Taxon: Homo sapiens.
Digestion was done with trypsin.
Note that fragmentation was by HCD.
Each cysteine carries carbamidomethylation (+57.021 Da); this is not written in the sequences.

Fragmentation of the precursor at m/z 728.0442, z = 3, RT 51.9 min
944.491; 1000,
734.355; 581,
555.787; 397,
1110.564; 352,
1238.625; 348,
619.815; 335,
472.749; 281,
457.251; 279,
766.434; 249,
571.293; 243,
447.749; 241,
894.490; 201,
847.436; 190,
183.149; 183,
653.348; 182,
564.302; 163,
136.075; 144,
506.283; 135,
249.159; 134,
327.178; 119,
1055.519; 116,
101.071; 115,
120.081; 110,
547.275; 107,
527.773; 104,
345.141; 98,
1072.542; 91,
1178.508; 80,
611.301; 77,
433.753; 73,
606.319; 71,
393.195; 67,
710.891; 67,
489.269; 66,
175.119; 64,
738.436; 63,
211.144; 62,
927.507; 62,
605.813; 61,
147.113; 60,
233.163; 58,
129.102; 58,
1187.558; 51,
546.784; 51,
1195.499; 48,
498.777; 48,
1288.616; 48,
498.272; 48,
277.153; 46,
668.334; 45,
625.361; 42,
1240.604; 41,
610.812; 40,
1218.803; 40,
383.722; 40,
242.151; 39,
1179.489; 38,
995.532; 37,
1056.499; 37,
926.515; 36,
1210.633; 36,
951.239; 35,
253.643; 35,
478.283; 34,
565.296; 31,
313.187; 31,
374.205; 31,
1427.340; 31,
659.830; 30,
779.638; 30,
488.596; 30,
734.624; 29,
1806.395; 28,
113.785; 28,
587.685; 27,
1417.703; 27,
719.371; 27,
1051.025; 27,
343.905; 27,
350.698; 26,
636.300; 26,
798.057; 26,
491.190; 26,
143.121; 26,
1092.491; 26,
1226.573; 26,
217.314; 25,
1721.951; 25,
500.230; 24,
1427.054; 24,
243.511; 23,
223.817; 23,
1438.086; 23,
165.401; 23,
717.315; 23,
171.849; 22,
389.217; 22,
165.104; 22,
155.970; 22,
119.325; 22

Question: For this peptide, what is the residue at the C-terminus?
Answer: It is arginine (R).

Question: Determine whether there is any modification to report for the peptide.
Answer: Yes, the peptide carries acetylation on the N-terminus.

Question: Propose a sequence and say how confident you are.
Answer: [Acetyl]-RGHLFLQTDQPIYNPGQR - very strong, 99%

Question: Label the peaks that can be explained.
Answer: [(101.071, "immonium Q"), (120.081, "immonium F"), (136.075, "immonium Y"), (175.119, "y1"), (183.149, "internal PI-CO"), (211.144, "internal PI"), (242.151, "internal LQ"), (249.159, "internal IY-CO"), (253.643, "b4^2"), (277.153, "internal IY"), (327.178, "b5^2"), (345.141, "internal QTD"), (374.205, "internal PIY"), (383.722, "b6^2"), (389.217, "internal FLQ"), (393.195, "b3"), (447.749, "b7^2"), (457.251, "y4"), (472.749, "y8^2"), (478.283, "a4"), (489.269, "b8-H2O^2"), (498.272, "b8^2"), (498.777, "b8^2+i"), (506.283, "b4"), (546.784, "b9-H2O^2"), (547.275, "b9-NH3^2"), (555.787, "b9^2"), (571.293, "y5"), (610.812, "b10-H2O^2"), (611.301, "b10-NH3^2"), (619.815, "b10^2"), (636.300, "y11-NH3^2"), (653.348, "b5"), (659.830, "b11-NH3^2"), (668.334, "b11^2"), (734.355, "y6"), (738.436, "a6"), (766.434, "b6"), (847.436, "y7"), (894.490, "b7"), (944.491, "y8"), (995.532, "b8"), (1055.519, "y9-NH3"), (1072.542, "y9"), (1110.564, "b9"), (1210.633, "a10"), (1238.625, "b10"), (1288.616, "y11")]

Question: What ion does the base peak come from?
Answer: What appears at m/z 944.491 is y8, namely the last 8 residues (PIYNPGQR), charge 1+.

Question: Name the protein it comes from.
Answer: Complement C4-A (C4A, P0C0L4), residues 138 to 155 (other genes whose proteins hold it: 1).

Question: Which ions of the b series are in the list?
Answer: b3, b4, b5, b6, b7, b8, b9, b10 and b11.

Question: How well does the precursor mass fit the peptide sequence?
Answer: Calculated m/z: 728.0433; error: +1.3 ppm.